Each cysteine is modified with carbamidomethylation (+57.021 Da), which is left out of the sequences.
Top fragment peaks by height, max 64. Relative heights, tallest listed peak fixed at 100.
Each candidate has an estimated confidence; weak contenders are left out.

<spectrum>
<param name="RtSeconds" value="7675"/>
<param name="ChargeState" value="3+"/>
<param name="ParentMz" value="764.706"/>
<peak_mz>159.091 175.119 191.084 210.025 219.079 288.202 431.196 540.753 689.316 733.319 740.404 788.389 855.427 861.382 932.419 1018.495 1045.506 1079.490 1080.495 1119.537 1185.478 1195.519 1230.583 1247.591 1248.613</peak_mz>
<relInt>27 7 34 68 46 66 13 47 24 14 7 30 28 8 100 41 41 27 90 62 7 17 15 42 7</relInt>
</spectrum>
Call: FREANDQAIQTYDSLHDLR
Match confidence: very strong
Other candidates: none close
Monoisotopic mass: 2291.0931 Da
Matched intensity: 51%
Cleavages seen: 10 of 18
From protein: Uncharacterized protein (PP_5641, A0A140FWJ4)
Location: 181-199
Precursor neutral mass: 2291.096 Da
What each peak is: y1 +R = 175.119, y2 +L = 288.202, y6 = 740.404, y7 +D = 855.427, y8 +Y = 1018.495, y9 +T = 1119.537, y10 +Q = 1247.591, b6 = 733.319, b7 +Q = 861.382, b7 2+ = 431.196, b8 +A = 932.419, b9 +I = 1045.506, y10-NH3 = 1230.583

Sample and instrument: The sample comes from Pseudomonas putida KT2440. The sample: strain: PaW85 (KT2440 isogenic); material: whole cells; genotype: rluA deletion; medium: M9 glucose + casamino acids; time: mid-log phase. Cleaved with trypsin. Measurements were performed with LTQ Orbitrap XL as the instrument.